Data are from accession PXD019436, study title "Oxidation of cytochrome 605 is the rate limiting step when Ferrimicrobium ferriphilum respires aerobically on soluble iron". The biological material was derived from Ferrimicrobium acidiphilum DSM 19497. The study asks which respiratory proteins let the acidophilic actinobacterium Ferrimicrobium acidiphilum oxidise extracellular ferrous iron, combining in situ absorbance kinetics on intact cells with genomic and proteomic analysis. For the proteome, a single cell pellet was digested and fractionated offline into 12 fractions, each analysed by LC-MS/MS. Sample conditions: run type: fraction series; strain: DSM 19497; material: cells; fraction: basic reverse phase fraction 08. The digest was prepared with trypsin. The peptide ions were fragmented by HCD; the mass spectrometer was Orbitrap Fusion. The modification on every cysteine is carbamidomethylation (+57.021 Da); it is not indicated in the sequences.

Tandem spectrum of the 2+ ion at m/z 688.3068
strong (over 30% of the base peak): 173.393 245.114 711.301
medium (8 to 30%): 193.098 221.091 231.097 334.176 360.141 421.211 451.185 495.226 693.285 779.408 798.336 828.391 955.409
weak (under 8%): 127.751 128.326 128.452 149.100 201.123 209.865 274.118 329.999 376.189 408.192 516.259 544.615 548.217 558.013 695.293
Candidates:
1) GYISPYFSTDPE, probability 0.99
Formula: C64H86N12O22 | Monoisotopic mass: 1374.5980 Da | Error: +0.8 ppm | Matched intensity: 60% | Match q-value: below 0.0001 | Protein: Chaperonin GroEL (groL2, A0A0D8FWT3) | Protein positions: 196-207 | Protein's organism: Ferrimicrobium acidiphilum | Neutral mass: 1374.599 Da
Annotated peaks: 245.114 y2, 711.301 internal-PYFSTD, 955.409 y8, 360.141 y3, 421.211 b4, 334.176 b3, 495.226 internal-SPYF, 451.185 internal-FSTD, 828.391 b7, 193.098 a2, 221.091 b2, 548.217 y5, 695.293 y6, 201.123 internal-IS, 408.192 internal-PYF